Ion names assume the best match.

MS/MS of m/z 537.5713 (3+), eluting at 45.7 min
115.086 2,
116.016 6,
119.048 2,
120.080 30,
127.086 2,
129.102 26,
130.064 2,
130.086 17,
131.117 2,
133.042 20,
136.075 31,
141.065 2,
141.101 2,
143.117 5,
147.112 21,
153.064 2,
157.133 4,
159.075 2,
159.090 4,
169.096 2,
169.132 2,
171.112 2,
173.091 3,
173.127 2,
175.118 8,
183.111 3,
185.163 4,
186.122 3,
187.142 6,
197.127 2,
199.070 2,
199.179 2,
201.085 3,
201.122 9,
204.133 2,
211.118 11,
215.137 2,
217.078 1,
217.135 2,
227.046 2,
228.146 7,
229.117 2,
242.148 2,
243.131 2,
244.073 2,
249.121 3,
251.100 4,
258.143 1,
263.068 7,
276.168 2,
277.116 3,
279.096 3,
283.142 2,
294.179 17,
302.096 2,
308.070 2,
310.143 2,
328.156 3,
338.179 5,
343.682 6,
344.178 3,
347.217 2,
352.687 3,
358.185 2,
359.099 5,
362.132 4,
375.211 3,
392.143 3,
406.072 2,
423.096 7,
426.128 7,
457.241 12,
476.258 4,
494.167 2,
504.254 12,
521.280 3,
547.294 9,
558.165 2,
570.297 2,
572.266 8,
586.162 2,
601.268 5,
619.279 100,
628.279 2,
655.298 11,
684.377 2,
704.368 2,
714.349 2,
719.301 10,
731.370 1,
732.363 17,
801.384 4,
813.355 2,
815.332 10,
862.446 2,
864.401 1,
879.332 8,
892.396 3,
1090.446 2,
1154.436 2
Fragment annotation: 147.112 y1; 294.179 y2; 457.241 y3; 572.266 y4; 719.301 y5; 879.332 y6; 228.146 b2; 375.211 b3; 504.254 b4; 619.279 b5; 310.143 b5 2+; 732.363 b6; 892.396 b7; 129.102 y1-H2O; 130.086 y1-NH3; 276.168 y2-H2O; 815.332 y6-CH4SO; 211.118 b2-NH3; 358.185 b3-NH3; 601.268 b5-H2O; 714.349 b6-H2O; 347.217 a3; 476.258 a4; 704.368 a6; 864.401 a7; 201.122 int(DL-CO); 229.117 int(DL); 249.121 int(FE-CO); 251.100 int(DY-CO); 263.068 int(M[Oxidation]D); 277.116 int(FE); 279.096 int(DY); 308.070 int(C[Carbamidomethyl]M[Oxidation]); 392.143 int(FED); 423.096 int(C[Carbamidomethyl]M[Oxidation]D); 426.128 int(M[Oxidation]DY); 586.162 int(C[Carbamidomethyl]M[Oxidation]DY); 120.080 imm F; 133.042 imm C(cam); 136.075 imm Y
Top candidate: ARFEDLC[Carbamidomethyl]M[Oxidation]DYFK - 99%
PTMs: carbamidomethylation on C7 and oxidation on M8 | Backbone bonds with an ion: 10 of 11 | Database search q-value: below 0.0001 | Protein: Protein heat shock protein Hsp70 (HSP70A, B7FQ84) | Measured neutral mass: 1609.692 Da | Residues whose order the peaks leave open: A1-R2

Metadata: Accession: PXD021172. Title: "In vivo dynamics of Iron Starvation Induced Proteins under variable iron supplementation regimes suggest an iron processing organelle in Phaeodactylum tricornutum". The sample was obtained from Phaeodactylum tricornutum. The proteins were cleaved with trypsin. Tandem mass spectra were obtained on Q Exactive Plus.